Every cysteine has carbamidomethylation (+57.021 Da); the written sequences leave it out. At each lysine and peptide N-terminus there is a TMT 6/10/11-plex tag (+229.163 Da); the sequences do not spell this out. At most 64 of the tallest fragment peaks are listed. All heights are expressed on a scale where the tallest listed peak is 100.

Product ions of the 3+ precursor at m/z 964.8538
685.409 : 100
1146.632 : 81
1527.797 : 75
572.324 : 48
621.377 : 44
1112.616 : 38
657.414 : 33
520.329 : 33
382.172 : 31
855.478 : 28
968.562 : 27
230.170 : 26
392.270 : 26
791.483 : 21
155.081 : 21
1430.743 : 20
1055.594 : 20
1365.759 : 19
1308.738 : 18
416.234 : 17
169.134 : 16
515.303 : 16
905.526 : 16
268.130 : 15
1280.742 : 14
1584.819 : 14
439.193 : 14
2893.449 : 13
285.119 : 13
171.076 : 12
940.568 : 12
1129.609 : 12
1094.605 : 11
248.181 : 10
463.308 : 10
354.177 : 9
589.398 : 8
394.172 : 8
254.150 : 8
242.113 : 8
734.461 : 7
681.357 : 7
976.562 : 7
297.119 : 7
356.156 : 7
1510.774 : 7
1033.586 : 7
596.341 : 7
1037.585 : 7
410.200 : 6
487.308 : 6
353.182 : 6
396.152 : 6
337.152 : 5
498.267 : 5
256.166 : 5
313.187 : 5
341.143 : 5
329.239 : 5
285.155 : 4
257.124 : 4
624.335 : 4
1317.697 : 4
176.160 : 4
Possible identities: unassigned

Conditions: The sample material stems from Homo sapiens. The sample: material: esophageal biopsy; multiplexed: Barrett's esophagus, paired adjacent normal and non-Barrett's control biopsies. For digestion, trypsin was used. Acquired on Q Exactive HF-X. Note that fragments of known charge are reported as if singly charged.